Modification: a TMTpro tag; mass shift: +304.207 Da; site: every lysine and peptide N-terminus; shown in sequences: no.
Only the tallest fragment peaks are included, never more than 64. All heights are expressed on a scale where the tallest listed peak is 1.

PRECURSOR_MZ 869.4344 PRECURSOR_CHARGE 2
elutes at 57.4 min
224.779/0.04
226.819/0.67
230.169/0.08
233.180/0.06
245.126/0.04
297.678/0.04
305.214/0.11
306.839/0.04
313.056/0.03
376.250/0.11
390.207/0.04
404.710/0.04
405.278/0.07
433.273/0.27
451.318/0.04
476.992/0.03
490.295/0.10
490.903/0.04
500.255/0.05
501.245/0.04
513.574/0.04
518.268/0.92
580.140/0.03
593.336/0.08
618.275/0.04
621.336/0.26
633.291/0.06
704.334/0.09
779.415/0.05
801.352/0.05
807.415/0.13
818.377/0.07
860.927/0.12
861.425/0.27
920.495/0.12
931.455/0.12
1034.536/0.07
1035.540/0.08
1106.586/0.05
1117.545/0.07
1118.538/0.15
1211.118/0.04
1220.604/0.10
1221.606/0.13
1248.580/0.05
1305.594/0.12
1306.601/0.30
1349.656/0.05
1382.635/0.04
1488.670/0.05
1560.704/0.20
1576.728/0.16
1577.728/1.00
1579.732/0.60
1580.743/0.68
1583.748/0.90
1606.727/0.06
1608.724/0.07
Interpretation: QGMWLNADQQSR
Match confidence: very strong, 99%
Molecular formula: C67[13C]7H117N21[15N]2O23S
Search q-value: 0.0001
Measured neutral mass: 1736.854 Da
Order taken from the database: Q10-R12
Marked peaks:
- 245.13: y2-NH3+
- 305.21: whole tag
- 390.21: y3+
- 405.28: a1+
- 433.27: b1+
- 490.30: b2+
- 500.26: y4-H2O+
- 501.25: y4-NH3+
- 518.27: y4+
- 593.34: a3+
- 621.34: b3+
- 633.29: y5+
- 704.33: y6+
- 779.42: a4+
- 801.35: y7-NH3+
- 807.42: b4+
- 818.38: y7+
- 860.93: prec-NH3++
- 920.50: b5+
- 931.46: y8+
- 1034.54: b6+
- 1035.54: b6+ 13C
- 1117.55: y9+
- 1220.60: b8+
- 1221.61: b8+ 13C
- 1248.58: y10+
- 1305.59: y11+

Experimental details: The proteins were cleaved with trypsin. Instrument used: Orbitrap Fusion Lumos.